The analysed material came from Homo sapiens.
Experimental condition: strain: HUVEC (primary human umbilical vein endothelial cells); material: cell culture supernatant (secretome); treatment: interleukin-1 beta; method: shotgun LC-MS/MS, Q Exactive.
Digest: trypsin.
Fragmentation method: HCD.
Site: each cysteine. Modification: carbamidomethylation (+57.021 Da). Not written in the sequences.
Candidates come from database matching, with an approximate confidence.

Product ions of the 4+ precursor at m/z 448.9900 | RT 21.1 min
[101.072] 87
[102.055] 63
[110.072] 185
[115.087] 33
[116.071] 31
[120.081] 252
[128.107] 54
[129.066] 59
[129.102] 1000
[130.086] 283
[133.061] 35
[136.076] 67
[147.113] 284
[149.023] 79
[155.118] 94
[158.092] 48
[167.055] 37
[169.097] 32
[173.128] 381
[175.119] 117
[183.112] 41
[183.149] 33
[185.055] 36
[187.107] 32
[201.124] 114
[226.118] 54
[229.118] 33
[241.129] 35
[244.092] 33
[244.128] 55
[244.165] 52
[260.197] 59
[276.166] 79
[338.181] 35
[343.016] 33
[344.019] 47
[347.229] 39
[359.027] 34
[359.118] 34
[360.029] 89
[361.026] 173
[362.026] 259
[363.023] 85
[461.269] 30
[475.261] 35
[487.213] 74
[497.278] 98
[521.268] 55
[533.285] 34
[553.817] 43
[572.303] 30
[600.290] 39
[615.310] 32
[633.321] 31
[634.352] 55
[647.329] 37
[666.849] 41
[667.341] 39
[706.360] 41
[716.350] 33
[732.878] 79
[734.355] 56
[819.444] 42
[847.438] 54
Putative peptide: TVKDQDITRFQNSLK (90%)
Modified residues: none
Elemental formula: C77H129N23O26
Calculated mass: 1791.9479 Da
Intensity explained: 53%
Taxon: Homo sapiens
Annotated peaks:
[101.072] 87 Imm-Q
[102.055] 63 unknown
[110.072] 185 unknown
[115.087] 33 unknown
[116.071] 31 unknown
[120.081] 252 Imm-F
[128.107] 54 unknown
[129.066] 59 unknown
[129.102] 1000 y1-18
[130.086] 283 y1-17
[133.061] 35 unknown
[136.076] 67 unknown
[147.113] 284 y1
[149.023] 79 unknown
[155.118] 94 unknown
[158.092] 48 unknown
[167.055] 37 unknown
[169.097] 32 unknown
[173.128] 381 a2
[175.119] 117 unknown
[183.112] 41 b2-18
[183.149] 33 unknown
[185.055] 36 unknown
[187.107] 32 unknown
[201.124] 114 b2
[226.118] 54 unknown
[229.118] 33 unknown
[241.129] 35 unknown
[244.092] 33 unknown
[244.128] 55 unknown
[244.165] 52 unknown
[260.197] 59 y2
[276.166] 79 unknown
[338.181] 35 unknown
[343.016] 33 unknown
[344.019] 47 unknown
[347.229] 39 y3
[359.027] 34 unknown
[359.118] 34 internal DQD
[360.029] 89 unknown
[361.026] 173 unknown
[362.026] 259 unknown
[363.023] 85 unknown
[461.269] 30 y4
[475.261] 35 unknown
[487.213] 74 internal KDQD
[497.278] 98 y8(2+)
[521.268] 55 unknown
[533.285] 34 internal TRFQ
[553.817] 43 y9(2+)
[572.303] 30 b5
[600.290] 39 unknown
[615.310] 32 unknown
[633.321] 31 unknown
[634.352] 55 unknown
[647.329] 37 unknown
[666.849] 41 b11(2+)
[667.341] 39 unknown
[706.360] 41 unknown
[716.350] 33 unknown
[732.878] 79 y12(2+)
[734.355] 56 unknown
[819.444] 42 unknown
[847.438] 54 unknown